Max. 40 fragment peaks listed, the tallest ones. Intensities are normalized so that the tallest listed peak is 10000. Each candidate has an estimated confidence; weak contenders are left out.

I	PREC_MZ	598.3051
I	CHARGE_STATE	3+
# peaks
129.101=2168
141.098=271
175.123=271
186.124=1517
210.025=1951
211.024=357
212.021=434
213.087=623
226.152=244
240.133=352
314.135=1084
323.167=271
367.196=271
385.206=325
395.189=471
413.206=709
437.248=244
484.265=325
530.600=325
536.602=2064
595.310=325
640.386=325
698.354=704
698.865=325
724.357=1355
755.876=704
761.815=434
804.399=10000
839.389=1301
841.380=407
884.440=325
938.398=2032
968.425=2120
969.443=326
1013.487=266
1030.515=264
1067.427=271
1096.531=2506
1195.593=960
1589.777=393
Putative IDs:
  GKPDTVVKEDEEYKR (0.99)
Chemical formula: C77H125N21O28
Error: -3.8 ppm
Bond coverage: 9 of 14
Protein: Acetyl-CoA acetyltransferase, mitochondrial (ACAT1, A0A4X1UYA3)
Position in protein: 291-305
Taxon: Sus scrofa
Observed mass: 1791.893 Da
Fragment matches:
595.31 → y4
724.36 → y5
839.39 → y6
968.43 → y7
1096.53 → y8
1195.59 → y9
698.35 → y11++
755.88 → y12++
804.40 → y13++
536.60 → y13+++
186.12 → b2
1589.78 → y13-H2O
213.09 → internal PD
314.14 → internal PDT
413.21 → internal PDTV

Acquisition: Sample species: Sus scrofa domesticus. Sample details: material: spermatozoa. Cleaved with trypsin. What were the spectra measured on? TripleTOF 5600.